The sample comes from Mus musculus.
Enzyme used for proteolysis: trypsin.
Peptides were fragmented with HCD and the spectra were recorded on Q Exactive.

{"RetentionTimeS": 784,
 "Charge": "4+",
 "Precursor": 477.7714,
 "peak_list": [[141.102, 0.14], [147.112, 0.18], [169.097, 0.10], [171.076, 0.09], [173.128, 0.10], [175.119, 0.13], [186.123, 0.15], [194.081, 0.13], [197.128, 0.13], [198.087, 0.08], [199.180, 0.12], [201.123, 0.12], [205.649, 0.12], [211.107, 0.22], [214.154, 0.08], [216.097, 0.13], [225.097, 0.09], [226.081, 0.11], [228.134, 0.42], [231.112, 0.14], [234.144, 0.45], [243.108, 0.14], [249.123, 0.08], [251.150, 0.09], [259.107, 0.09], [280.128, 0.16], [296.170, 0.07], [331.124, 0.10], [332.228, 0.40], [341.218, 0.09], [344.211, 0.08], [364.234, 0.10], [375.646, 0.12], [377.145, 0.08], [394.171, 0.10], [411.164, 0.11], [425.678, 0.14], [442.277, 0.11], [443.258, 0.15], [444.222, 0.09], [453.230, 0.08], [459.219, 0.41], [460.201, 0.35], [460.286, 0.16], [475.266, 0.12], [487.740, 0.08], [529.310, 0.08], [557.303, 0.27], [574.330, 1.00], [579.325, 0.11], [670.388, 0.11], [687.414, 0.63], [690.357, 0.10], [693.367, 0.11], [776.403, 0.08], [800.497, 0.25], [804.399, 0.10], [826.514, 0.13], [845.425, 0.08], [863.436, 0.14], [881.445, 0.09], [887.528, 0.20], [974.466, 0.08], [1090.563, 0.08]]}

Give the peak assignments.
147.112: y1 +K
332.228: y2 +K(cam)
460.286: y3 +Q
574.330: y4 +N
687.414: y5 +I
344.211: y5++
800.497: y6 +L
887.528: y7 +S
228.134: b2 +VQ
341.218: b3 +L
442.277: y3-H2O
443.258: y3-NH3
557.303: y4-NH3
670.388: y5-NH3
211.107: b2-NH3
1090.563: b10-H2O
173.128: int. SL-CO
198.087: int. SQ-H2O
201.123: int. SL
216.097: int. SQ
225.097: int. HS
243.108: int. QN
251.150: int. LH
364.234: int. LLH

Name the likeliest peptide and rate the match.
VQLLHSQNTSLINQK(cam)K (good)

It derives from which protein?
Myosin-6 (Myh6, Q02566), residues 1715 to 1730 (other genes whose proteins hold it: 1).